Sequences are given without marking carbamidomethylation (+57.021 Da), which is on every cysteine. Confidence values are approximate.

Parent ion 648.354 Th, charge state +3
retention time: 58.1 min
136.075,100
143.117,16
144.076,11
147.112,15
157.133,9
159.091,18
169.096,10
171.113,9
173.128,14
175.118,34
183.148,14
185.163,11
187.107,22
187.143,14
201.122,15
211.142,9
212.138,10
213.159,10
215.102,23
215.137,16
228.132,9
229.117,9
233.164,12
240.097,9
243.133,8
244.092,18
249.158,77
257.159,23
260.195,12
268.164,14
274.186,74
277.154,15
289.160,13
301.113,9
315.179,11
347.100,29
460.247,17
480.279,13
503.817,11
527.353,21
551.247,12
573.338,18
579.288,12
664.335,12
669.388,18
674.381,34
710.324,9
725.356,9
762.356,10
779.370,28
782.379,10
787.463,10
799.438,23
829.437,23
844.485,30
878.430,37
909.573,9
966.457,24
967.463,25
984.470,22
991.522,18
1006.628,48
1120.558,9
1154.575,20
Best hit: YIADCWKPPSVVPAVLK
Match probability: 0.90
Alternatives: none in contention
Theoretical neutral mass: 1942.0386 Da
Share of listed intensity explained: 31%
Bonds covered: 6 of 16
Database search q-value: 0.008
Protein: Obg-like ATPase homolog (PHATRDRAFT_23371, B7GBB5)
Position in protein: 79-95
Observed mass: 1942.040 Da
Peak annotations: 136.08 = immonium Y; 147.11 = y1; 159.09 = immonium W; 249.16 = a2; 260.20 = y2; 268.16 = int(VPA); 277.15 = b2; 347.10 = int(ADC); 480.28 = int(PPSVV); 503.82 = y10++; 527.35 = y5; 909.57 = y9; 1006.63 = y10

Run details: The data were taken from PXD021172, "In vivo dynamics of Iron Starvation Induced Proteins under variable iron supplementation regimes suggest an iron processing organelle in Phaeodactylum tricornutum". Taxon: Phaeodactylum tricornutum. Conditions of this sample: material: cells. The protease used was trypsin. Mass spectrometer: Q Exactive Plus.